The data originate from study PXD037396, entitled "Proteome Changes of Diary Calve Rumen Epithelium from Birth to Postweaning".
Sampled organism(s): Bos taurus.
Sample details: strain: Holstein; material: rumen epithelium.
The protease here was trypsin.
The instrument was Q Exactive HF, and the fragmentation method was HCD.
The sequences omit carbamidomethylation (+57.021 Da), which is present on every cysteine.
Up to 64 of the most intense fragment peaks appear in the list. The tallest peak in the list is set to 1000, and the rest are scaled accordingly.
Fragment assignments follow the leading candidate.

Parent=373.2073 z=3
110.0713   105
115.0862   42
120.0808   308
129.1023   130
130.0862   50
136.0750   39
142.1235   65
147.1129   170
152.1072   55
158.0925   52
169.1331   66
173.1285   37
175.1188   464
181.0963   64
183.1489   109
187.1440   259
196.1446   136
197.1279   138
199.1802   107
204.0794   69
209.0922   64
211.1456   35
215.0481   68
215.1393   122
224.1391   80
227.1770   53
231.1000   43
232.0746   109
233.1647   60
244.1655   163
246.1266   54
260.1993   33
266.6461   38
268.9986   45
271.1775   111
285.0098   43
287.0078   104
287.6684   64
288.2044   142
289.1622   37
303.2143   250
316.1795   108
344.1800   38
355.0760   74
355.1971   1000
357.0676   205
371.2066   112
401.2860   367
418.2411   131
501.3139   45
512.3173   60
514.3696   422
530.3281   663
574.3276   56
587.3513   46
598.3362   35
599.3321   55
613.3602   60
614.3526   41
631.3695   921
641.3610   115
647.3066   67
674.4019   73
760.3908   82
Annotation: 175.12 (y1 +R), 289.16 (y2 +N), 266.65 (y4++ +DK), 647.31 (y5 +D), 760.39 (y6 +I), 158.09 (y1-NH3), 120.08 (immonium F)
Hits:
1) FPIIDDKNR (uncertain, 45%)
2) TLEAVVCGLR (outside chance, 10%)
Neutral mass: 1116.600 Da